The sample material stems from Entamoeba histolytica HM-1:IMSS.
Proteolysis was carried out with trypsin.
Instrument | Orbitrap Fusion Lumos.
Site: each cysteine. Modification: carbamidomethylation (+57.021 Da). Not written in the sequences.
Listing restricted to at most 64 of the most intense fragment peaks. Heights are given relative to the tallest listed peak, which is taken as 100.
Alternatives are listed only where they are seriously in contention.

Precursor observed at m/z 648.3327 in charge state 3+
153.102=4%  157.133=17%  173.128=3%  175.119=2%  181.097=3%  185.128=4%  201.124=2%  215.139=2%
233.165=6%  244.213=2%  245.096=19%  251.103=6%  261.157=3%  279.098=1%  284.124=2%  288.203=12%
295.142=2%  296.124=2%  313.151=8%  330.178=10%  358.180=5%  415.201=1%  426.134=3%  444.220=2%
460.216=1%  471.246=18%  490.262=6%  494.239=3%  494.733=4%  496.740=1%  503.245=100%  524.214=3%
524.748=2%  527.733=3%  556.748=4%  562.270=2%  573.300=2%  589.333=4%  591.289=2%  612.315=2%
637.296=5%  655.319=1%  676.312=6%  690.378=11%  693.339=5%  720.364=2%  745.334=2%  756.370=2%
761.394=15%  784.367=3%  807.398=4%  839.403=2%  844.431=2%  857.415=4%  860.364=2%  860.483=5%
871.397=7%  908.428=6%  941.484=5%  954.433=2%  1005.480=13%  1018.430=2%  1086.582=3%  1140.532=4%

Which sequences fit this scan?
FIQEHTTPEGITVSDLR [99%]

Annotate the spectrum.
mz,ion
175.119,y1
233.165,a2
261.157,b2
288.203,y2
490.262,y4
589.333,y5
655.319,b5
690.378,y6
756.370,b6
839.403,b7-H2O
857.415,b7
860.483,y8
1086.582,y10
1140.532,b10

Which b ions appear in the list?
b2, b5, b6, b7 and b10.